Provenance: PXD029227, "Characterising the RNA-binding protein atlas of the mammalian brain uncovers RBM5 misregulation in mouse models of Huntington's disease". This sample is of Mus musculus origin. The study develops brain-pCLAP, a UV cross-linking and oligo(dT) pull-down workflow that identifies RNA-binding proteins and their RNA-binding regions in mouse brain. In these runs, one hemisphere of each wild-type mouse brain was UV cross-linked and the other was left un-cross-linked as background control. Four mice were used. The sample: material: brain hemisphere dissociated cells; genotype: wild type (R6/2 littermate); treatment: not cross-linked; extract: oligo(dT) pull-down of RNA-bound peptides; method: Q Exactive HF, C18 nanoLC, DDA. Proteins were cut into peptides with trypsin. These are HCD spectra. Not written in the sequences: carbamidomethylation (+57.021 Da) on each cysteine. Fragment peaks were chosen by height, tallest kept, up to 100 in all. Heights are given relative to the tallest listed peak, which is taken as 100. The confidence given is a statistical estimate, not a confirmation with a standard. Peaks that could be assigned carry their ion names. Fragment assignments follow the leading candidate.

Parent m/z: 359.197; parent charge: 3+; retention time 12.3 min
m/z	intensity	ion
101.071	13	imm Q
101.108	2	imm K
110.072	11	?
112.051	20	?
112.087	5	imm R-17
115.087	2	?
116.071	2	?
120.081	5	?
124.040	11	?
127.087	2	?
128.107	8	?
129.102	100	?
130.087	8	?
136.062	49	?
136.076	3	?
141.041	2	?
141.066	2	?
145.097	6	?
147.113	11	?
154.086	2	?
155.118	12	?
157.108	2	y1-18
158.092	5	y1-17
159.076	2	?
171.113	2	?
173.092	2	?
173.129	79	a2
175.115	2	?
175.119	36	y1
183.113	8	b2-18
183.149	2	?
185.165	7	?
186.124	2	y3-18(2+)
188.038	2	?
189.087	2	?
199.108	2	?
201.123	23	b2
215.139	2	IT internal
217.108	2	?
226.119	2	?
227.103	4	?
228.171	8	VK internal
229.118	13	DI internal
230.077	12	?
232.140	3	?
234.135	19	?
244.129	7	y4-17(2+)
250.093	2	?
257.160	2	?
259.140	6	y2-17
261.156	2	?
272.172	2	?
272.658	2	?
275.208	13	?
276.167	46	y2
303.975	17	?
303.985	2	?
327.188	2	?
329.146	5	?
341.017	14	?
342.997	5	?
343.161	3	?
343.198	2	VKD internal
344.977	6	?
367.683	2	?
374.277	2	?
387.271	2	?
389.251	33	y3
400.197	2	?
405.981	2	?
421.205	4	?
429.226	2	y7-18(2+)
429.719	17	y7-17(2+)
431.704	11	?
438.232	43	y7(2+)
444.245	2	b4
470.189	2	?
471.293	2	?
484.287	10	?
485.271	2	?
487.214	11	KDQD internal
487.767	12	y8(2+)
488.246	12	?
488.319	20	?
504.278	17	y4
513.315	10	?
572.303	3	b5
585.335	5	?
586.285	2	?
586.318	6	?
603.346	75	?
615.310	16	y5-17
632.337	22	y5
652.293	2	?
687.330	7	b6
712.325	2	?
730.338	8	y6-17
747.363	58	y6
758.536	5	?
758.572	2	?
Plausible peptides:
1) TVKDQDITR - 0.99
Modifications: none
Intensity explained: 47%
Cleavages seen: 8 of 8
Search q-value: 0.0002
Source protein: Desmoplakin (Dsp, E9Q557)
Residues: 1562-1570
Order not shown by the fragments: none